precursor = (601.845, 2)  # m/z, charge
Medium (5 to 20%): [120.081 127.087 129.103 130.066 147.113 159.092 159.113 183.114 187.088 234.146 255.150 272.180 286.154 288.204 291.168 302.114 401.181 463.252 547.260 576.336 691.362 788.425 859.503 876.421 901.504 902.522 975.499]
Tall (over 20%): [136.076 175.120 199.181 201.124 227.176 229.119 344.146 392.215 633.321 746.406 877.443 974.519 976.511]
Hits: {"IIVWDIATGSK": "very high"}
Chemical formula: C56H91N13O16 | Calculated monoisotopic mass: 1201.6707 Da | Species: Neurospora crassa | Observed mass: 1201.675 Da
Peak identities:
129.103  y1-H2O
147.113  y1
159.092  imm W
199.181  a2
201.124  internal DI-CO
227.176  b2
229.119  internal DI
234.146  y2
286.154  internal VW
291.168  y3
302.114  internal WD
392.215  y4
401.181  internal VWD
463.252  y5
576.336  y6
691.362  y7
877.443  y8
976.511  y9

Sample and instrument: Sample origin: Neurospora crassa. The enzyme used for digestion was trypsin. Instrument = Q Exactive.